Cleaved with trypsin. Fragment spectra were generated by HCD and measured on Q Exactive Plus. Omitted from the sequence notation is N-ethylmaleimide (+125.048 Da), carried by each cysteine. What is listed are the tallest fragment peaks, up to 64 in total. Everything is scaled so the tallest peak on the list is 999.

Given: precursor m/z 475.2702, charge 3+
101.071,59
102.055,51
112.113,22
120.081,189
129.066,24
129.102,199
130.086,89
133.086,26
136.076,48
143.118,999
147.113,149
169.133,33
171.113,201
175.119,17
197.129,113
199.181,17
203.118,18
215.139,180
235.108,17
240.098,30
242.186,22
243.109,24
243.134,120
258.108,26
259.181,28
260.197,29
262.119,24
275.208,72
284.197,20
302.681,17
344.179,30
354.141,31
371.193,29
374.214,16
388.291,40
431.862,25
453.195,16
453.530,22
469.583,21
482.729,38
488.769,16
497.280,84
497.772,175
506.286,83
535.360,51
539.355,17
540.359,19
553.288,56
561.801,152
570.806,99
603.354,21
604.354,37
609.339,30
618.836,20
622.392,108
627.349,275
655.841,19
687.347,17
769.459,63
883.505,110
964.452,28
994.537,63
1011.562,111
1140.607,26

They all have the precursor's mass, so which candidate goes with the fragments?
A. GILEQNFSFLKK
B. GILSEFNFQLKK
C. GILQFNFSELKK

Answer: A
The counts of b and y ions that match are 14 for A, 8 for B and 9 for C.

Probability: 99%
Labelled peaks: 101.071 (Imm-Q); 102.055 (Imm-E); 120.081 (Imm-F); 129.102 (y1-H2O); 130.086 (y1-NH3); 143.118 (a2); 147.113 (y1); 171.113 (b2); 215.139 (internal LE-CO); 235.108 (internal FS); 240.098 (internal EQ-H2O); 242.186 (internal LK); 243.109 (internal QN); 243.134 (internal LE); 258.108 (internal EQ); 262.119 (internal NF); 275.208 (y2); 284.197 (b3); 371.193 (internal LEQ); 388.291 (y3); 497.280 (y8-H2O++); 497.772 (y8-NH3++); 506.286 (y8++); 535.360 (y4); 561.801 (y9-H2O++); 570.806 (y9++); 618.836 (y10-NH3++); 622.392 (y5); 627.349 (y10++); 769.459 (y6); 883.505 (y7); 994.537 (y8-NH3); 1011.562 (y8); 1140.607 (y9)